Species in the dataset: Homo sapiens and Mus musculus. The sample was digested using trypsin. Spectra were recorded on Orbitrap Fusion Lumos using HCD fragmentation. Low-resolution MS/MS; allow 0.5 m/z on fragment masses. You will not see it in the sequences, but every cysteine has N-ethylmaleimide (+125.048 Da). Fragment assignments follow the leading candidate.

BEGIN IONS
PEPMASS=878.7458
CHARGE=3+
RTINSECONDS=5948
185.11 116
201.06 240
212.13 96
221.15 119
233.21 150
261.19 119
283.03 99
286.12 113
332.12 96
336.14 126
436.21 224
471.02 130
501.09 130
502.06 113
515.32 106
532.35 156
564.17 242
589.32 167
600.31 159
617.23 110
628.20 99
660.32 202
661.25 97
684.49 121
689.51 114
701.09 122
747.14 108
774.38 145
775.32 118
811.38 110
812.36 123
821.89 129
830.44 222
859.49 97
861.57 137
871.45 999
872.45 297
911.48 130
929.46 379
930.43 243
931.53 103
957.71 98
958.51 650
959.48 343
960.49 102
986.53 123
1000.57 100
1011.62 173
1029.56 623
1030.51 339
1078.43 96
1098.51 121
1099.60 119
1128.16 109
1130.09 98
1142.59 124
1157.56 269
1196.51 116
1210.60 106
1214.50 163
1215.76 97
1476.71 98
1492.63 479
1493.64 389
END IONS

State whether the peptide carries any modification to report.
No modification to report.

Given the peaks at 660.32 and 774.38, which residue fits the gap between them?
The gap equals 114.06 and corresponds to asparagine (N), which has a residue mass of 114.04.

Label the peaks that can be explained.
436.21 = y8^2+, 515.32 = y4-NH3 or y10^2+, 532.35 = y4, 589.32 = y5, 600.31 = b5, 660.32 = y6, 661.25 = y6 isotope, 689.51 = b11^2+, 747.14 = b12^2+, 774.38 = y7, 812.36 = b7-H2O, 830.44 = b7, 871.45 = y8, 872.45 = y8 isotope, 911.48 = b8-H2O, 929.46 = b8, 930.43 = b8 isotope, 958.51 = y9, 959.48 = y9 isotope, 1029.56 = y10, 1030.51 = y10 isotope, 1142.59 = y11, 1196.51 = b10-H2O, 1214.50 = b10, 1215.76 = y21-H2O^2+, 1492.63 = b12, 1493.64 = b12 isotope

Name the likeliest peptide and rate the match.
EGLHYTEVCGYDIASPNAGPLFR
Estimated probability: 99%
Alternatives: none close

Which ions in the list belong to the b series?
b5, b7, b8, b10, b11 and b12.